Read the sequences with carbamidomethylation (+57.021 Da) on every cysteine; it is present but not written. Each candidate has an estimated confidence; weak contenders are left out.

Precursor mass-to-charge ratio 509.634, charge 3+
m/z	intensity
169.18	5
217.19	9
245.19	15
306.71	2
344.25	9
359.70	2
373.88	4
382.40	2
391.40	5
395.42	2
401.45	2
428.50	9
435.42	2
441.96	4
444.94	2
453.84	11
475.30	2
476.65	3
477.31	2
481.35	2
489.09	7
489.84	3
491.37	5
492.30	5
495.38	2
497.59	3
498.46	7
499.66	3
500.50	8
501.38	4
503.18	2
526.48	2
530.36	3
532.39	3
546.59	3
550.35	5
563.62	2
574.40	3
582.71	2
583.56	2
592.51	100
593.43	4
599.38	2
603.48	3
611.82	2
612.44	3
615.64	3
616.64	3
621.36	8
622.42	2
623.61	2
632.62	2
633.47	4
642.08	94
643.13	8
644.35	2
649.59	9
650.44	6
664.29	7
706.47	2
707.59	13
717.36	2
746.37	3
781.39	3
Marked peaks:
y4: 532.39
y10++: 592.51
y11++: 642.08
y11+++: 428.50
y12++: 707.59
b2: 245.19
b3: 344.25
a2: 217.19
Candidate: IMVPIRDGLMIIR, near certain
Modified residues: none; Chemical formula: C68H123N19O16S2; Share of listed intensity explained: 55%; Bond coverage: 4 of 12; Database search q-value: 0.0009; Stretches of unproven order: P4-L9, M10-R13

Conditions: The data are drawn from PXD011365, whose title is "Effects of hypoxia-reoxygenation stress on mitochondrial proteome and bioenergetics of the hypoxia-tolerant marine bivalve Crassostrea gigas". This sample is of Magallana gigas origin. The study asks how hypoxia-reoxygenation stress changes mitochondrial function and the mitochondrial proteome and phosphoproteome of the hypoxia-tolerant Pacific oyster. Gill mitochondria from oysters exposed to normoxia (control), 24 h hypoxia, or hypoxia followed by 1 h reoxygenation were analysed. Total mitochondrial proteome (n=3 per condition) and phosphoprotein-enriched fractions (n=5 per condition) were measured. The sample: material: gill mitochondria; extract: phosphoprotein-enriched mitochondrial proteins. Enzyme: trypsin. Fragments were measured at unit resolution, so match them within 0.5 m/z.